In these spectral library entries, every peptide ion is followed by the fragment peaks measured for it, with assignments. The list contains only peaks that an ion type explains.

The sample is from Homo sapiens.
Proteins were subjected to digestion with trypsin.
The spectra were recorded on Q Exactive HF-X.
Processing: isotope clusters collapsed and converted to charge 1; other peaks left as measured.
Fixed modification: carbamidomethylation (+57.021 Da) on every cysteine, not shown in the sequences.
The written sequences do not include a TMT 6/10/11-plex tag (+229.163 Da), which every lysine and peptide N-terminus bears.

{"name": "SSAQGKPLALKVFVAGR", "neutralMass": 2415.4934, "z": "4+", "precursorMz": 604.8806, "mass": [112.087,120.081,158.093,175.119,230.171,303.178,317.203,402.247,404.236,475.272,549.316,648.384,660.353,989.617,1005.643,1017.612,1118.728,1189.765,1227.746,1298.787,1399.902,1411.871,1769.129,1868.198,1987.272,2015.268,2086.341,2100.312,2114.337,2185.371,2416.507], "y": [0.02,0.03,0.03,0.09,0.25,0.02,0.02,0.02,0.03,0.03,0.04,0.04,0.02,0.07,0.03,0.18,0.03,0.05,0.03,0.04,0.19,0.02,0.11,0.07,0.04,0.11,0.02,0.03,0.04,0.02,1.00], "ann": ["imm. R-NH3","imm. F","y1-NH3","y1","cleaved tag","y3","b1","y4","b2","b3","y5","y6","b5","a6","y7","b6","y8","y9","b8","b9","y11","b10","b11","b12","a13","b13","a14","y16","b14","b15","prec"]}
Est. probability: 99%

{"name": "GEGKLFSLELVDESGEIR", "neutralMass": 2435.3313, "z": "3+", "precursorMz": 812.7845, "mass": [102.055,120.081,158.093,175.120,201.124,230.171,271.177,274.104,287.193,288.204,388.241,416.236,561.301,690.344,802.521,805.371,830.516,904.441,915.606,943.601,1017.525,1062.675,1090.670,1146.567,1149.707,1159.692,1177.702,1259.652,1262.792,1290.788,1346.683,1391.835,1419.830,1493.754,1504.921,1532.915,1631.984,1747.012,1876.054,2021.115,2149.150,2436.350], "y": [0.07,0.21,0.07,0.37,0.04,0.64,0.09,0.04,0.04,0.44,0.04,0.09,0.16,0.32,0.06,0.12,0.09,0.10,0.12,0.14,0.11,0.13,0.20,0.08,0.09,0.06,0.29,0.05,0.12,0.18,0.09,0.11,0.63,0.07,0.04,0.29,0.09,0.24,0.06,0.08,0.07,1.00], "ann": ["imm. E","imm. F","y1-NH3","y1","internal SL","cleaved tag","y2-NH3","internal ESG","b1","y2","a2","b2","y5","y6","a4","y7","b4","y8","a5","b5","y9","a6","b6","y10","a7","b7-H2O","b7","y11","a8","b8","y12","a9","b9","y13","a10","b10","b11","b12","b13","y16","b16","prec"]}
Est. probability: 99%